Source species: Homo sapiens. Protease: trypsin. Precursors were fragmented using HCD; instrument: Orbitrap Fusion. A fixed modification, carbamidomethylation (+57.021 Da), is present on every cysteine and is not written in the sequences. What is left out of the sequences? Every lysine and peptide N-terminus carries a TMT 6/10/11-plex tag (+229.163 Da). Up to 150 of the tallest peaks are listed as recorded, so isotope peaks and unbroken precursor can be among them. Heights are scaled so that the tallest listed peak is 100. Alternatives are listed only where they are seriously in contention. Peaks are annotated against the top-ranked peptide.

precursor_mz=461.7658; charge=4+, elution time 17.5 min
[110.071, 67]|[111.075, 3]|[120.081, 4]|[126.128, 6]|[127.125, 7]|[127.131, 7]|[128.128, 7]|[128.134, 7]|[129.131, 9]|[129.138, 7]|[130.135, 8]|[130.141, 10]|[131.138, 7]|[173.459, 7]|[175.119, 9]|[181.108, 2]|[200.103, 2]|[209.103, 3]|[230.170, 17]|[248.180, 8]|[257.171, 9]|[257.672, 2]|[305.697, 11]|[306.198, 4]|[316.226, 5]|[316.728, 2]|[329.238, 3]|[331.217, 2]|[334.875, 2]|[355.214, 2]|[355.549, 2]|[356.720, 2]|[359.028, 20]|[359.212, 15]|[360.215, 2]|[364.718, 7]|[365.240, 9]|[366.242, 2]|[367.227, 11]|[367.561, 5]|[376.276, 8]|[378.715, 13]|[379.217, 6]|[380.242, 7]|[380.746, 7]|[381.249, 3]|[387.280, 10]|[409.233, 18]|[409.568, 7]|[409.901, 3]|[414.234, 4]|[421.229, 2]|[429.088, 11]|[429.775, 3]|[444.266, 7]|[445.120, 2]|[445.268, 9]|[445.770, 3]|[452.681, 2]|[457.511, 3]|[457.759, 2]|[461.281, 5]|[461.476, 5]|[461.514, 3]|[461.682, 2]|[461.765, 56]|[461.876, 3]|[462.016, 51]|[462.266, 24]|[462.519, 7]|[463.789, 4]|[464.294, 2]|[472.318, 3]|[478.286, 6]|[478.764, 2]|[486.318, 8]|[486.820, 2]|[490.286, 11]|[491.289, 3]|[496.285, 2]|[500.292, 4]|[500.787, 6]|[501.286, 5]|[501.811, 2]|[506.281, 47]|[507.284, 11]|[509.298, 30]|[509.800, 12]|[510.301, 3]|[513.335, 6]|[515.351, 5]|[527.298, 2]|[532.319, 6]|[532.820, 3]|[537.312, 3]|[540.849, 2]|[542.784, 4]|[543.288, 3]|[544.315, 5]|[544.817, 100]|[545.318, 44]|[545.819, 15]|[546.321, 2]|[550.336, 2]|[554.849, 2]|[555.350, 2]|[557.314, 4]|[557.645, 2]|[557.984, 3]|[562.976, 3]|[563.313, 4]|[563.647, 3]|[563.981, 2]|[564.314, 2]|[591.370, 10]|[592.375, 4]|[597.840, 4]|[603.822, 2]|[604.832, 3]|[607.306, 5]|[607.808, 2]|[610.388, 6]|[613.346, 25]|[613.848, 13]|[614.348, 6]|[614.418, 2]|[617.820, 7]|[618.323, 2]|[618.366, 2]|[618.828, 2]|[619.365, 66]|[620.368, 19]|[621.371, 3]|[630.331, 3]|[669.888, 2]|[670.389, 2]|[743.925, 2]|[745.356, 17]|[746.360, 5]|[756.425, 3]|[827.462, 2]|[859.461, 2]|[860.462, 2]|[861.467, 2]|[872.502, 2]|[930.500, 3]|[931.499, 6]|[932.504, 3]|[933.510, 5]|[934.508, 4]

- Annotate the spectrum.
  175.119 [y1], 316.226 [y3^2+], 380.746 [y4^2+], 445.268 [y5^2+], 509.298 [y6^2+], 544.817 [y7^2+], 613.346 [y8^2+], 409.233 [y8^3+], 669.888 [y9^2+], 359.212 [b1], 506.281 [b2], 619.365 [b3], 756.425 [b4], 378.715 [b4^2+], 827.462 [b5], 414.234 [b5^2+], 542.784 [b7^2+], 607.306 [b8^2+], 557.314 [b10^3+], 515.351 [y2-17], 614.418 [y3-17], 872.502 [y5-17], 500.292 [y6-18^2+], 500.787 [y6-17^2+], 604.832 [y8-17^2+], 331.217 [a1], 478.286 [a2], 591.370 [a3], 457.511 [precursor-17^4+], 461.765 [precursor^4+], 181.108 [HA-28 internal], 200.103 [AQ internal], 209.103 [HA internal], 110.071 [immonium H], 120.081 [immonium F], 230.170 [whole tag], 126.128 [tag reporter], 127.125 [tag reporter], 127.131 [tag reporter], 128.128 [tag reporter], 128.134 [tag reporter], 129.131 [tag reporter], 129.138 [tag reporter], 130.135 [tag reporter], 130.141 [tag reporter], 131.138 [tag reporter], 111.075 [immonium H M+1], 316.728 [y3^2+ M+1], 360.215 [b1 M+1], 379.217 [b4^2+ M+1], 381.249 [y4^2+ M+1], 409.568 [y8^3+ M+1], 409.901 [y8^3+ M+2], 445.770 [y5^2+ M+1], 457.759 [precursor-17^4+ M+1], 462.016 [precursor^4+ M+1], 462.266 [precursor^4+ M+2], 462.519 [precursor^4+ M+3], 501.286 [y6-17^2+ M+1], 507.284 [b2 M+1], 509.800 [y6^2+ M+1], 510.301 [y6^2+ M+2], 543.288 [b7^2+ M+1], 545.318 [y7^2+ M+1], 545.819 [y7^2+ M+2], 546.321 [y7^2+ M+3], 557.645 [b10^3+ M+1], 557.984 [b10^3+ M+2], 592.375 [a3 M+1], 607.808 [b8^2+ M+1], 613.848 [y8^2+ M+1], 614.348 [y8^2+ M+2], 620.368 [b3 M+1], 621.371 [b3 M+2], 670.389 [y9^2+ M+1]

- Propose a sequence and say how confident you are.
  EFLHAQEEVKR
Confidence in the match: very strong, 99%